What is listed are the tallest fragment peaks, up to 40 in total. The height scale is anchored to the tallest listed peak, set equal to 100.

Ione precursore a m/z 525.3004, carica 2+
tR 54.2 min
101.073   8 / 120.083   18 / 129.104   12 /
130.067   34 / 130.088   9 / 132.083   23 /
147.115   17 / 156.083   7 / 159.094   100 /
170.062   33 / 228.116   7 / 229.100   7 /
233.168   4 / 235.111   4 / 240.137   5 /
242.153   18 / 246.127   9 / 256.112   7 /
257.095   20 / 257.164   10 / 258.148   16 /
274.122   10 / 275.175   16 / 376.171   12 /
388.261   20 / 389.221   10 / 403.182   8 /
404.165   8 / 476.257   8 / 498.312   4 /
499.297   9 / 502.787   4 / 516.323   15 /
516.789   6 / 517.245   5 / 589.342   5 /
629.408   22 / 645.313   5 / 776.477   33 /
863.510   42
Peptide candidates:
1. WSFLQIQK [near certain]
Elemental formula: C51H76N12O12
Calculated monoisotopic mass: 1048.5706 Da
Mass error: +14.9 ppm
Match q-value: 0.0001
Protein match: DNA-binding protein (BTBSAS_30092, A0A291KE66)
Position in protein: 4-11
Observed mass: 1048.586 Da
Order not fixed by the main ion series: none
Labelled peaks:
101.073   8 "Q immonium" / 120.083   18 "F immonium" / 129.104   12 "y1-H2O" /
130.067   34 "unknown" / 130.088   9 "y1-NH3" / 132.083   23 "unknown" /
147.115   17 "y1" / 156.083   7 "unknown" / 159.094   100 "W immonium" /
170.062   33 "unknown" / 228.116   7 "unknown" / 229.100   7 "unknown" /
233.168   4 "unknown" / 235.111   4 "internal SF" / 240.137   5 "unknown" /
242.153   18 "internal LQ" / 246.127   9 "a2" / 256.112   7 "b2-H2O" /
257.095   20 "unknown" / 257.164   10 "y2-H2O" / 258.148   16 "y2-NH3" /
274.122   10 "b2" / 275.175   16 "y2" / 376.171   12 "unknown" /
388.261   20 "y3" / 389.221   10 "internal FLQ" / 403.182   8 "b3-H2O" /
404.165   8 "unknown" / 476.257   8 "internal SFLQ" / 498.312   4 "y4-H2O" /
499.297   9 "y4-NH3" / 502.787   4 "unknown" / 516.323   15 "y4" /
516.789   6 "precursor-NH3(2+)" / 517.245   5 "unknown" / 589.342   5 "unknown" /
629.408   22 "y5" / 645.313   5 "b5-NH3" / 776.477   33 "y6" /
863.510   42 "y7"

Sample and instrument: Experimental condition: material: bacterial cells; medium: meat simulation medium; time: exponential growth phase. Proteins were cut into peptides with trypsin. MS instrument: Q Exactive HF-X | fragmentation: HCD.